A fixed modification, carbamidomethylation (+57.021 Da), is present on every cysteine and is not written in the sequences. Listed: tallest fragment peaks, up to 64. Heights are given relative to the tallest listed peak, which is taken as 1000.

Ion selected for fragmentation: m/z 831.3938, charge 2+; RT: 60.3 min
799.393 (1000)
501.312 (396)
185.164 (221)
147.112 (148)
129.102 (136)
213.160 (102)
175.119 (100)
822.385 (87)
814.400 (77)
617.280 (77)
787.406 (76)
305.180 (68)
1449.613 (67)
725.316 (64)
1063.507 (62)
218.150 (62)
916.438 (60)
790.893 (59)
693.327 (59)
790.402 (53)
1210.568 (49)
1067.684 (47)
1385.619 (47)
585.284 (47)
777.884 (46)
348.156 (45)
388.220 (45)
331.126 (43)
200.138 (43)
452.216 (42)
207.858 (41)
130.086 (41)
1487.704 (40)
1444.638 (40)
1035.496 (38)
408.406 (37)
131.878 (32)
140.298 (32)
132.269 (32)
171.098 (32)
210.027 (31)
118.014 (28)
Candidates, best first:
1. IVTDTDRDFFM[+15.9949]SAK	99%
Mods: oxidation on M11 | Formula: C72H112N18O25S | Error: -2.2 ppm | Matched intensity: 65% | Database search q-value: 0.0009
Interpreted peaks: parent-64(2+) (799.39) | a2 (185.16) | y1 (147.11) | y1-18 (129.10) | b2 (213.16) | parent-18(2+) (822.39) | y10(2+) (617.28) | y3 (305.18) | y12 (1449.61) | y12(2+) (725.32) | b9 (1063.51) | y2 (218.15) | b8 (916.44) | b10 (1210.57) | y12-64 (1385.62) | y10-64(2+) (585.28) | y4-64 (388.22) | y2-18 (200.14) | y4 (452.22) | y1-17 (130.09) | b12 (1444.64)

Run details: The sample comes from Marchantia polymorpha. The sample: run type: fraction series; material: thallus with rhizoids; pooled conditions: Tak-1, Tak-2, Mpfer-1, Mpmri-1; extract: strong cation exchange fractionation; fraction: SCX fraction 8. Peptides were generated by digestion with trypsin. Recorded with HCD fragmentation (instrument: Q Exactive Plus).